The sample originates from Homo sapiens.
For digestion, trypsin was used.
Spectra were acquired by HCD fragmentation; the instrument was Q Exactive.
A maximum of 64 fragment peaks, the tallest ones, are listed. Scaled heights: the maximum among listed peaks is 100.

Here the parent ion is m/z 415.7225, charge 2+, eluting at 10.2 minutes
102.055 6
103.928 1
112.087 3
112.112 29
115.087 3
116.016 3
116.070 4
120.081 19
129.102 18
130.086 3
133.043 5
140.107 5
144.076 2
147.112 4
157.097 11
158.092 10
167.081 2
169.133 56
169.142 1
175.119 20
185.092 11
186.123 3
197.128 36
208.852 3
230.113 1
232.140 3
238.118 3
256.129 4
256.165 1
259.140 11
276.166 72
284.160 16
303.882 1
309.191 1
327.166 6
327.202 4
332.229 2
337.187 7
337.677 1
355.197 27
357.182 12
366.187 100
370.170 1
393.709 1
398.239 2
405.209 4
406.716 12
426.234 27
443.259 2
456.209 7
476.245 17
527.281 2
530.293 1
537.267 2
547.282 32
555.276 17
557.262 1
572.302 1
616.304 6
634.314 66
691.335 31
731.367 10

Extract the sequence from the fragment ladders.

Precursor (2+) at m/z 415.7225: neutral mass 829.430 Da.

Start at 19.018 (water plus a proton) and follow the y series from the C-terminus:
y1 175.119: +156.101 = R
y 547.282: +372.163 = a mass that would fit W + W
y 634.314: +87.032 = S
y 731.367: +97.053 = P
From the final y ion to the whole peptide (MH+): 99.07 = V

The b ions, taken from the N-terminus, build up from a proton (1.007):
b2 197.128: +196.121 = maybe P + V; order not shown
b3 284.160: +87.032 = S
b5 527.281: +243.121 = maybe D + K, or R + S; order not shown
Gap from the last b ion to MH+ - H2O: 285.15 = maybe E + R, or V + W; order not shown

Across the two ladders, b 527.281 to the complement of y 175.119: 129.05 = E

Combined: VPS[gap 243.121]ER. These steps give only the mass of each gap.

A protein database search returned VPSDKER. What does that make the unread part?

243.121: DK, 243.122 by calculation
The peptide's calculated mass is 829.429 Da.

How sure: probable, 90%
Fragment annotation: 102.06 (Imm-E), 112.09 (Imm-R-NH3), 157.10 (internal PS-CO), 158.09 (y1-NH3), 167.08 (internal PS-H2O), 169.13 (a2), 175.12 (y1), 185.09 (internal PS), 197.13 (b2), 256.17 (a3), 284.16 (b3), 357.18 (y6-H2O²⁺), 366.19 (y6²⁺), 406.72 (parent-H2O²⁺), 527.28 (b5), 547.28 (y4), 616.30 (y5-H2O), 634.31 (y5), 731.37 (y6)